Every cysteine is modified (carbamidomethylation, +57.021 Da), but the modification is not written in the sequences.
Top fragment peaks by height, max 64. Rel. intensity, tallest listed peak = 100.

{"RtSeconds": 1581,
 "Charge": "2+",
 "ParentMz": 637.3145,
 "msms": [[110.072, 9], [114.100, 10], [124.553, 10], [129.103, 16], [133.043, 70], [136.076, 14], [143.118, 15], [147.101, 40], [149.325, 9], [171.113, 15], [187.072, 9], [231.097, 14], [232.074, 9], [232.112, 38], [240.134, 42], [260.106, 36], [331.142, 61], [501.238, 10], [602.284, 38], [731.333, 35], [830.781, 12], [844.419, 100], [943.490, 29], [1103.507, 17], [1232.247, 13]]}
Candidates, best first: {"VACVLETNRPD": "99%"}
Modified residues: only the fixed ones
Error: +1.0 ppm
Backbone bonds with an ion: 7 of 10
Organism: Oryza sativa
Neutral mass: 1272.614 Da
Specificity: one end was not made by the enzyme
Order not shown by the fragments: V1-A2, N8-R9, P10-D11
Peak annotations: 231.097 y2 | 501.238 y4 | 602.284 y5 | 731.333 y6 | 844.419 y7 | 943.490 y8 | 1103.507 y9 | 171.113 b2 | 331.142 b3 | 143.118 a2 | 232.074 int. AC | 232.112 int. CV-CO | 260.106 int. CV | 133.043 Imm-C(cam)

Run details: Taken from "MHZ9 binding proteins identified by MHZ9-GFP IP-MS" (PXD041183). The sample is from Oryza sativa. Enzyme used for proteolysis: trypsin. Spectra from Q Exactive.